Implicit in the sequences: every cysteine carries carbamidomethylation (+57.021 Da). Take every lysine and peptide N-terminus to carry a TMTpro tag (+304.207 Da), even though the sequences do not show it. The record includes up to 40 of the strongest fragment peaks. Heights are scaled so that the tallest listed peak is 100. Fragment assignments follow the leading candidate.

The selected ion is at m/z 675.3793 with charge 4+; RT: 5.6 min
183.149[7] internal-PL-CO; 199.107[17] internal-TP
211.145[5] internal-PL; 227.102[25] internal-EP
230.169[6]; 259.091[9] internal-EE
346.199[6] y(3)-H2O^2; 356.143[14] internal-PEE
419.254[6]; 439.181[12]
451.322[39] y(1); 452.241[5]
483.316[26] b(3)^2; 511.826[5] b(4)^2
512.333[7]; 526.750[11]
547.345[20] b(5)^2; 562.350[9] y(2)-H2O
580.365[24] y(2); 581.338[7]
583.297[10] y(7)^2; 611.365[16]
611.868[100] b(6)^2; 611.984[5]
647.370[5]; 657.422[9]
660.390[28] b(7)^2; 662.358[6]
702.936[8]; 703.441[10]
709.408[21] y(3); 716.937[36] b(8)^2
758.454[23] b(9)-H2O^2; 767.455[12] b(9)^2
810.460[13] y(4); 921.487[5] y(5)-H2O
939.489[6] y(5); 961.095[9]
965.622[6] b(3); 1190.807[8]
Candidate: KIDGAEPLTPEETEEK
Conf.: confident, 99%
PTMs: only the fixed ones | Calculated mass: 2697.4894 Da | Precursor error: -0.5 ppm | Share of listed intensity explained: 78% | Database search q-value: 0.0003 | Protein: SWI/SNF-related matrix-associated actin-dependent regulator of chromatin subfamily A member 1 (SMARCA1, P28370) | Residues: 822-837 | Taxon: Homo sapiens | Order not fixed by the main ion series: K1-D3, P10-E11

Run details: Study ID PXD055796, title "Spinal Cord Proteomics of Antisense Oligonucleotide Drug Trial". The sample was sourced from Homo sapiens. Experimental condition: run type: fraction series; material: spinal cord tissue; extract: high-pH reversed-phase peptide fraction; fraction: 62. Cleavage enzyme: trypsin. Instrument = Orbitrap Astral; fragmentation = HCD.